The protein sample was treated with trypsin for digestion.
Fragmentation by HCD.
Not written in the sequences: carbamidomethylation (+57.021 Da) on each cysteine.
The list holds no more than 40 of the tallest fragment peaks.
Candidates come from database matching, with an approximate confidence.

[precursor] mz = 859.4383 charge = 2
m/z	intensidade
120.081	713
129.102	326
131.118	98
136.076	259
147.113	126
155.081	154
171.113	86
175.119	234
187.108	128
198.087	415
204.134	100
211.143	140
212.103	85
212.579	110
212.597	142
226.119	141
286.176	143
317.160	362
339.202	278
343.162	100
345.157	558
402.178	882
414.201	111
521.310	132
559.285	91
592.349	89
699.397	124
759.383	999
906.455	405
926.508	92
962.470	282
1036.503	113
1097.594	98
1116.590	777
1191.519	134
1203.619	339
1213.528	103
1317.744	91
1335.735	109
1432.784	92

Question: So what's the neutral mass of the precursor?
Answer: The calculation (m/z − 1.00728) × 2 returns 1716.862 Da.

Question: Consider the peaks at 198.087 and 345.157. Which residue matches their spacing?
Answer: That is a gap of 147.070, so it matches phenylalanine (F) (residue mass 147.068).

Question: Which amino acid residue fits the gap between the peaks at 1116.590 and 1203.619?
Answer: Taking the difference yields 87.029, in agreement with serine (S), residue mass 87.032.

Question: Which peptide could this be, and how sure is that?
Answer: (+43.01)-PGFGLSPIFPGGACLGK, near certain

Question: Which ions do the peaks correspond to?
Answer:
147.113	y1
204.134	y2
759.383	y8
906.455	y9
1116.590	y11
1203.619	y12
198.087	b2
345.157	b3
402.178	b4
129.102	y1-H2O
187.108	y2-NH3
317.160	a3
155.081	PG internal
171.113	GL internal
211.143	PI internal
212.103	PGG internal
120.081	immonium F

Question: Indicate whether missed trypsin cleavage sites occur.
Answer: Missed sites: 0.

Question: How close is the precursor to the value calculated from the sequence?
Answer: m/z (calc) = 859.4402; error = -2.2 ppm.

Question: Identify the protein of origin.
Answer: Elastin (ELN, P15502), residues 763 to 779.